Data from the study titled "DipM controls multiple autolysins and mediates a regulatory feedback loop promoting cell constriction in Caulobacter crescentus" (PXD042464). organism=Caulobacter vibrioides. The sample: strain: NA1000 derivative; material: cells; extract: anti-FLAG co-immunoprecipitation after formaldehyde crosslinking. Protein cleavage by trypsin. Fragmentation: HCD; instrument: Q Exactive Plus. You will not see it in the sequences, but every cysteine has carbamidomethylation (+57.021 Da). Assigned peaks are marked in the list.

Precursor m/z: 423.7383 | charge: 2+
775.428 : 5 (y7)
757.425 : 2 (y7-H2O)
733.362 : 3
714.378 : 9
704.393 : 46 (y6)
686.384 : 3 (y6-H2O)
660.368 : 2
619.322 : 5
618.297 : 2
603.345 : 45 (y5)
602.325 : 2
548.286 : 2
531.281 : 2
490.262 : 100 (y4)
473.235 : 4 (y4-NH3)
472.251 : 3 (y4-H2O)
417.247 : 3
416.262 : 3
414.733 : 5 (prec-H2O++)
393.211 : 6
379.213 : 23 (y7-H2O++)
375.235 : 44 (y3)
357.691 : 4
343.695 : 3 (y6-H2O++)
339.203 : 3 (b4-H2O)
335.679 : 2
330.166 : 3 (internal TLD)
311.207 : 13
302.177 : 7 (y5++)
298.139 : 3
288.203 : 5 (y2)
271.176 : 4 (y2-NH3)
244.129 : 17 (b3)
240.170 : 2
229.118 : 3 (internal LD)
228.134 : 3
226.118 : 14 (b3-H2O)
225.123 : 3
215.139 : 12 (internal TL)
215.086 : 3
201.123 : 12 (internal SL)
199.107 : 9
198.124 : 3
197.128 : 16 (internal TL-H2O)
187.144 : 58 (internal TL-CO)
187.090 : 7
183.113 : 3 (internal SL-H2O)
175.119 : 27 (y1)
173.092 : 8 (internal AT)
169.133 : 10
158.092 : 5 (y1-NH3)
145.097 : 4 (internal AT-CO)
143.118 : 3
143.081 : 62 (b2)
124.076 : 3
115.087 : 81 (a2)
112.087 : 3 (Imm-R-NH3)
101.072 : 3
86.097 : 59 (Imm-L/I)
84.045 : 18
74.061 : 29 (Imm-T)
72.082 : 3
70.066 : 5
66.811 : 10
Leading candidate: AATLDSLR (0.99)
Modified residues: none
Elemental formula: C35H63N11O13
Calculated monoisotopic mass: 845.4607 Da
Error: +1.6 ppm
Share of listed intensity explained: 83%
Species: Caulobacter vibrioides
Neutral mass: 845.462 Da